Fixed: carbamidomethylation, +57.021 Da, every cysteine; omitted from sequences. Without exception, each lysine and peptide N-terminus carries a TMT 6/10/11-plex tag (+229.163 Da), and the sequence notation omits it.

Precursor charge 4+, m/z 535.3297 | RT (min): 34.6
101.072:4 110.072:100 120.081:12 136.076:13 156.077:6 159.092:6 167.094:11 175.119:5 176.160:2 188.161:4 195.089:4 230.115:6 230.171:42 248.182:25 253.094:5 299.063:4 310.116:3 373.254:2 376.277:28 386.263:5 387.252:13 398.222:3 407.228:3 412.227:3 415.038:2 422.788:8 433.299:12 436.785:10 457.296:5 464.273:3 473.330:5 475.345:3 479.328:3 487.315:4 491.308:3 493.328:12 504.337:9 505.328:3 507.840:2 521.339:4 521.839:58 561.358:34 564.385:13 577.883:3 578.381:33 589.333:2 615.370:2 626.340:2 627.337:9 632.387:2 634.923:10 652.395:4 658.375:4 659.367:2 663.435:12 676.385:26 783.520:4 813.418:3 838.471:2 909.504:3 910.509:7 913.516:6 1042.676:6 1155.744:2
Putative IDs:
- KGEVLGLLGHN(deam)GAGK | 50%
- KGEVIGLLGHN(deam)GAGK | 50%
Leucine and isoleucine cannot be told apart here.
Neutral mass: 2137.290 Da
Identified fragments (first sequence): 110.072 = imm. H, 167.094 = internal GH-CO, 195.089 = internal GH, 230.171 = cleaved tag, 253.094 = internal HN(deam), 310.116 = internal GHN(deam), 376.277 = y1, 387.252 = b3++, 407.228 = y6++, 433.299 = y2, 436.785 = b4++, 487.315 = y3-NH3, 493.328 = b5++, 504.337 = y3, 521.839 = b6++, 561.358 = y4, 578.381 = b7++, 634.923 = b8++, 663.435 = b9++, 676.385 = y5, 1042.676 = b6

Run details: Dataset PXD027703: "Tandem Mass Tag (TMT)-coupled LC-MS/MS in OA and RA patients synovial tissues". Sample species: Homo sapiens. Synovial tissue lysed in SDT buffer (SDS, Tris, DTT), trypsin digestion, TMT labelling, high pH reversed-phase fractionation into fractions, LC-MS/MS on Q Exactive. Enzyme: trypsin. Run on Q Exactive, fragmented with HCD.